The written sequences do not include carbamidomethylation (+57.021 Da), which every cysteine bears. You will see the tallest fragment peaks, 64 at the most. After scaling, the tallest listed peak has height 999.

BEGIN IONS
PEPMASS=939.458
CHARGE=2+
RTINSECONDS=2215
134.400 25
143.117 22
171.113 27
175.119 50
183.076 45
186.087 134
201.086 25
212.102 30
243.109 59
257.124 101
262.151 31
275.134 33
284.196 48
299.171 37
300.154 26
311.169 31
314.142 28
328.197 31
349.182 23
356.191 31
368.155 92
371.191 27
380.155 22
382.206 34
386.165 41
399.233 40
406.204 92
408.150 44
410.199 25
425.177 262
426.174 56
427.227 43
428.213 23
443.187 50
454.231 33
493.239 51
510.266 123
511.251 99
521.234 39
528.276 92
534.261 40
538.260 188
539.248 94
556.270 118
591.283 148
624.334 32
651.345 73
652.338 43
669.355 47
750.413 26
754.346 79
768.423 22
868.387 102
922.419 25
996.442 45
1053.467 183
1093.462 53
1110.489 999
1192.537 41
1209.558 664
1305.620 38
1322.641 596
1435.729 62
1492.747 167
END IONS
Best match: EAGQGIIVGGQNYGQGSSR
Posterior probability: 99%
Molecular formula: C77H124N26O29 | Share of listed intensity explained: 84% | Order taken from the database: E1-A2, G3-Q4
Peak identities:
143.117,int(GI-CO)
171.113,int(GI)
175.119,y1
183.076,b2-H2O
186.087,int(GQ)
201.086,b2
243.109,int(QN)
257.124,int(AGQ)
262.151,y2
284.196,int(GII)
299.171,int(QGI)
349.182,y3
356.191,int(GQGI)
368.155,b4-H2O
386.165,b4
406.204,y4
425.177,b5-H2O
443.187,b5
528.276,a6
534.261,y5
538.260,b6-H2O
539.248,b6-NH3
556.270,b6
591.283,y6
651.345,b7-H2O
669.355,b7
750.413,b8-H2O
754.346,y7
768.423,b8
868.387,y8
996.442,y9
1053.467,y10
1093.462,y11-NH3
1110.489,y11
1192.537,y12-NH3
1209.558,y12
1305.620,y13-NH3
1322.641,y13
1435.729,y14
1492.747,y15

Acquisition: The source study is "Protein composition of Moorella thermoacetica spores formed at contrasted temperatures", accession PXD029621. The sample originates from Moorella thermoacetica ATCC 39073. Spores lysed by bead beating, proteins given a short SDS-PAGE migration and in-gel trypsin digestion; nanoLC C18 75-min gradient on a Q Exactive Plus, data-dependent HCD, label-free spectral counting. Sample conditions: strain: ATCC 39073; material: spores; treatment: sporulation at 55 °C; medium: meat liver agar; extract: total spore protein extract. The protein sample was treated with trypsin for digestion. The mass spectrometer used was Exactive Plus, with HCD as the fragmentation method.